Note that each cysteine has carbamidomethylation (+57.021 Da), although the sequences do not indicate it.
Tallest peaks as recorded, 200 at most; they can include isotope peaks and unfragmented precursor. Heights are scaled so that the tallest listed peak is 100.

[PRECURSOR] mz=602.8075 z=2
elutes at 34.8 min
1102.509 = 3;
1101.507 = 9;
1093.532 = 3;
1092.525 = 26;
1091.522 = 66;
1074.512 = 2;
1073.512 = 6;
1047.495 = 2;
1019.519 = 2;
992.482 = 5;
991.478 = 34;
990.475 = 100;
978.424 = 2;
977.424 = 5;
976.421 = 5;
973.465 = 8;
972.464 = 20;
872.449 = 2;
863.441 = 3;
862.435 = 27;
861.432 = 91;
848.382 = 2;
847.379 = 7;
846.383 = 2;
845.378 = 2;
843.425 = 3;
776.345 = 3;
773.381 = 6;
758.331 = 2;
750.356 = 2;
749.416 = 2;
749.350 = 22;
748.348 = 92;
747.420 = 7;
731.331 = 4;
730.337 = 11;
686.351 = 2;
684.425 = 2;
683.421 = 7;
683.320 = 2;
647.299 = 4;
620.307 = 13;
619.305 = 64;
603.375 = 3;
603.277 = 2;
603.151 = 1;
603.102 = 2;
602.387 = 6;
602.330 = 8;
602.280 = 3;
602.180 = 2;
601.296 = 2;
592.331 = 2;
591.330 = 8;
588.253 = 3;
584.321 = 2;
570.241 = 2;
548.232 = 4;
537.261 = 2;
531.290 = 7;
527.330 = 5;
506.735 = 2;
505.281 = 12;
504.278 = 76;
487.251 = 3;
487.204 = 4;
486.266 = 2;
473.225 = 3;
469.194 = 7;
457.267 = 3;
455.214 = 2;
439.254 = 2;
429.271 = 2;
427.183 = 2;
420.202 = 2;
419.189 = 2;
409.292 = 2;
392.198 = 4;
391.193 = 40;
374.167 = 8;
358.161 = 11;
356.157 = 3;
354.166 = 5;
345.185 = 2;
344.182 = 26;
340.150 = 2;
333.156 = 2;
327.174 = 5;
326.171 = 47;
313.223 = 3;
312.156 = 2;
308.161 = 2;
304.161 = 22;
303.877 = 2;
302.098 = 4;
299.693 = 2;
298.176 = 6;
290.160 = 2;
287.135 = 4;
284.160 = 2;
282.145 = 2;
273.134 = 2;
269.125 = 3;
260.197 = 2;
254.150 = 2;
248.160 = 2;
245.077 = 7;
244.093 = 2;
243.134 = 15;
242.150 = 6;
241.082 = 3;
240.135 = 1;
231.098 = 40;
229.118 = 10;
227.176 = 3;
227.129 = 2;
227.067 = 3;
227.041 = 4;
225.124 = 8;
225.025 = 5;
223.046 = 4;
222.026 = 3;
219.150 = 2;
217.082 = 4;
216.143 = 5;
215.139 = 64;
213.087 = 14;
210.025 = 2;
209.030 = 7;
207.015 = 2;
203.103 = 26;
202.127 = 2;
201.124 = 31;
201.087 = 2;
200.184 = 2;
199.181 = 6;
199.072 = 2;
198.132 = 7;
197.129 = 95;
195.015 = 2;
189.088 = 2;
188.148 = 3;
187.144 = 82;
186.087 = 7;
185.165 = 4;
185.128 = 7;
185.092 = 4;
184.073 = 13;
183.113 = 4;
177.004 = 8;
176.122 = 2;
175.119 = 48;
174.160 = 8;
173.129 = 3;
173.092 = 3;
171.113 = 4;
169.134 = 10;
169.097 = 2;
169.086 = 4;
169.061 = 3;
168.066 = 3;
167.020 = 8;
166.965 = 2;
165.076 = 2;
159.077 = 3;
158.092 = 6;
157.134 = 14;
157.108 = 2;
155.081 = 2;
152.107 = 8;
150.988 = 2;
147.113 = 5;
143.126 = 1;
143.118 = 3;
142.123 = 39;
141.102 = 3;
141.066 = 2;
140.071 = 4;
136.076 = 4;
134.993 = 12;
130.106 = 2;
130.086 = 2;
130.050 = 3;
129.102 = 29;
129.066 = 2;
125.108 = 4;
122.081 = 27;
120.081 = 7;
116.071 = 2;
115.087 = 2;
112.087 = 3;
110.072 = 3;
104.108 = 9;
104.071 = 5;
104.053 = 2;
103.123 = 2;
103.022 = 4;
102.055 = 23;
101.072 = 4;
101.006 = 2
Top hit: ITELEDISER
Estimated confidence: 99%
Runners-up: none
Modifications: none; Formula: C50H85N13O21; Error: +1.8 ppm; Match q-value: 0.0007
Fragment matches:
y_1 175.119
y_2 304.161
y_3 391.193
y_4 504.278
y_5 619.305
y_6 748.348
y_7 861.432
y_8 990.475
y_9 1091.522
b_2 215.139
b_3 344.182
b_4 457.267
y_1-H2O 157.108
y_1-NH3 158.092
y_2-NH3 287.135
y_3-NH3 374.167
y_4-H2O 486.266
y_4-NH3 487.251
y_6-H2O 730.337
y_7-H2O 843.425
y_8-H2O 972.464
y_9-H2O 1073.512
y_9-H2O 2+ 537.261
b_2-H2O 197.129
b_3-H2O 326.171
b_4-H2O 439.254
b_6-H2O 683.320
a_2 187.144
a_4 429.271
internal-IS-CO 173.129
internal-IS-H2O 183.113
internal-SE-CO 189.088
internal-SE-H2O 199.072
internal-IS 201.124
internal-TE-CO 203.103
internal-TE-H2O 213.087
internal-SE 217.082
internal-EL-H2O 225.124
internal-ED-H2O 227.067
internal-DI 229.118
internal-TE 231.098
internal-EL 243.134
internal-ED 245.077
internal-LED-H2O 340.150
internal-LED 358.161
internal-TELE 473.225
internal-ELED 487.204
immonium E 102.055
immonium R-NH3 112.087
y_1 13C 176.122
a_2 13C 188.148
b_2-H2O 13C 198.132
internal-IS 13C 202.127
b_2 13C 216.143
b_3-H2O 13C 327.174
b_3 13C 345.185
y_3 13C 392.198
y_4 13C 505.281
y_5 13C 620.307
y_6 13C 749.350
y_6 13C2 750.356
y_7 13C 862.435
y_7 13C2 863.441
y_8-H2O 13C 973.465
y_8 13C 991.478
y_8 13C2 992.482
y_9-H2O 13C 1074.512
y_9 13C 1092.525
y_9 13C2 1093.532

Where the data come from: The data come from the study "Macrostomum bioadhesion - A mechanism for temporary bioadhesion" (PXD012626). Sampled organism(s): Macrostomum lignano. Sample conditions: strain: DV1. The enzyme used for digestion was trypsin. Note that the data were acquired on Q Exactive with HCD fragmentation.